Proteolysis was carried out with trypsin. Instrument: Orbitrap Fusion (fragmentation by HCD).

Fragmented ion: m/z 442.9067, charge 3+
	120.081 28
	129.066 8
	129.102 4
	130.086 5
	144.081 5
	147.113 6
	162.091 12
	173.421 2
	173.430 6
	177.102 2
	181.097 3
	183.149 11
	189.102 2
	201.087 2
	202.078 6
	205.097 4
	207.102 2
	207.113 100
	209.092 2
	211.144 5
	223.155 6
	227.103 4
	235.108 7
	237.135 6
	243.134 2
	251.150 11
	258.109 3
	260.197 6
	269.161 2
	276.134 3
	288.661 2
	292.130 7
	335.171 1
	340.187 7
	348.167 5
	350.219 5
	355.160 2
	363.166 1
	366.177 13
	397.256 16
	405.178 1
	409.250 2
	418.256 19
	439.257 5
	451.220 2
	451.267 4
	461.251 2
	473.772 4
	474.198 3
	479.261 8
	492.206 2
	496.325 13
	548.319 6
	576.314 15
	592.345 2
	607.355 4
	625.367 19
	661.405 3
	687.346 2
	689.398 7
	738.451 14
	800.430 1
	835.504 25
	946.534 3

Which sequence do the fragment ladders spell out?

Converting the precursor at m/z 442.9067 (3+) to neutral mass gives 1325.698 Da.

In the y series, reading runs from the C-terminus and begins at water plus a proton (19.018):
y1 147.113: +128.095 = K
y2 260.197: +113.084 = L/I
y3 397.256: +137.059 = H
y4 496.325: +99.069 = V
y5 625.367: +129.042 = E
y6 738.451: +113.084 = L/I
y7 835.504: +97.053 = P
The whole peptide (MH+) lies 491.20 above the last y ion, matching a gap (residues unknown)

b ladder (N-terminus first), start = proton (1.007):
b2 235.108: +234.101 = maybe A + Y, or F + S, or H + P; order not shown
b3 292.130: +57.022 = G
b4 363.166: +71.036 = A
b5 492.206: +129.040 = E

Putting the steps together: [234.101]GAEPLEVHLK. This is not a full sequence. L is written for L/I.

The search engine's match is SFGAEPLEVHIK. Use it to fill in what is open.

234.101 = SF (calculated 234.100)
The peptide's calculated mass is 1325.698 Da.

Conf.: 99%
Matched peaks:
ion	m/z
y1	147.113
y2	260.197
y3	397.256
y4	496.325
y5	625.367
y6	738.451
y7	835.504
y7²⁺	418.256
b2	235.108
b3	292.130
b4	363.166
b5	492.206
y1-H2O	129.102
y1-NH3	130.086
y5-H2O	607.355
y7-H2O²⁺	409.250
y8-H2O	946.534
y8-H2O²⁺	473.772
b5-H2O	474.198
a2	207.113
a4	335.171
int GA	129.066
int FG-CO	177.102
int PL-CO	183.149
int AE	201.087
int FG	205.097
int EP-H2O	209.092
int PL	211.144
int HI-CO	223.155
int EP	227.103
int VH	237.135
int LE	243.134
int HI	251.150
int GAE	258.109
int FGA	276.134
int EPL	340.187
int EVH-H2O	348.167
int VHI	350.219
int GAEP	355.160
int EVH	366.177
int FGAE	405.178
int PLEV	439.257
int LEVH	479.261
int PLEVH	576.314
int PLEVHI	689.398
imm F	120.081